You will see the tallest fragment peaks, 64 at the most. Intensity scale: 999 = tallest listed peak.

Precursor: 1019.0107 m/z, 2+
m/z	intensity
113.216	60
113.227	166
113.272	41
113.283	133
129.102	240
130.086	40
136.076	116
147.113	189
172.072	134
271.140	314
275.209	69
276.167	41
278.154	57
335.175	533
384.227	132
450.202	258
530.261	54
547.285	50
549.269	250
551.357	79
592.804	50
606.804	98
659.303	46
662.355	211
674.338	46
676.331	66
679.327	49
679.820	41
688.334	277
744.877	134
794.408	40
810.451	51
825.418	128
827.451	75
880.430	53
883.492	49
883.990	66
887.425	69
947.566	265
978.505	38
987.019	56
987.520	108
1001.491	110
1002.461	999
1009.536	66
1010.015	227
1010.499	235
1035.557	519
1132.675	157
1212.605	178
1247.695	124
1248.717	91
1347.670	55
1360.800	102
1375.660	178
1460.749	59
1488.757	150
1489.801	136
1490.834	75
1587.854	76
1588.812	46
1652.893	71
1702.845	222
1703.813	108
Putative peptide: IRGAGSSGNSDPLYIVDGMK 99%
Formula: C86H141N25O30S
Calculated mass: 2035.9997 Da
Mass error: +3.5 ppm
Intensity explained: 65%
Bond coverage: 10 of 19
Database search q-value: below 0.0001
Taxon: Cellulophaga lytica
Neutral mass: 2036.007 Da
Peak assignments:
113.216	60	?
113.227	166	?
113.272	41	?
113.283	133	?
129.102	240	y1-H2O
130.086	40	y1-NH3
136.076	116	immonium Y
147.113	189	y1
172.072	134	GN internal
271.140	314	?
275.209	69	?
276.167	41	?
278.154	57	y2
335.175	533	y3
384.227	132	?
450.202	258	y4
530.261	54	?
547.285	50	?
549.269	250	y5
551.357	79	?
592.804	50	?
606.804	98	b13++
659.303	46	?
662.355	211	y6
674.338	46	?
676.331	66	y12++
679.327	49	b14-H2O++
679.820	41	b14-NH3++
688.334	277	b14++
744.877	134	b15++
794.408	40	b16++
810.451	51	?
825.418	128	y7
827.451	75	?
880.430	53	b18++
883.492	49	?
883.990	66	?
887.425	69	b10
947.566	265	?
978.505	38	?
987.019	56	?
987.520	108	?
1001.491	110	?
1002.461	999	b11
1009.536	66	?
1010.015	227	parent-H2O++
1010.499	235	parent-NH3++
1035.557	519	y9
1132.675	157	?
1212.605	178	b13
1247.695	124	?
1248.717	91	?
1347.670	55	a14
1360.800	102	?
1375.660	178	b14
1460.749	59	a15
1488.757	150	b15
1489.801	136	?
1490.834	75	?
1587.854	76	?
1588.812	46	?
1652.893	71	?
1702.845	222	b17
1703.813	108	?

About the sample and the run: The study's record names Cellulophaga lytica and Pseudosulfitobacter pseudonitzschiae. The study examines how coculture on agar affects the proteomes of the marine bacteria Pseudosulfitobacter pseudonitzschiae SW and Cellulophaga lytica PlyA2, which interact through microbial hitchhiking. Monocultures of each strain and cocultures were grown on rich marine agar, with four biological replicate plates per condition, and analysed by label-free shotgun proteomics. Conditions of this sample: material: cells from agar colonies; medium: RMAR agar (1.2% agar). Protein cleavage by trypsin. Precursors were fragmented using HCD; instrument: Orbitrap Exploris 480.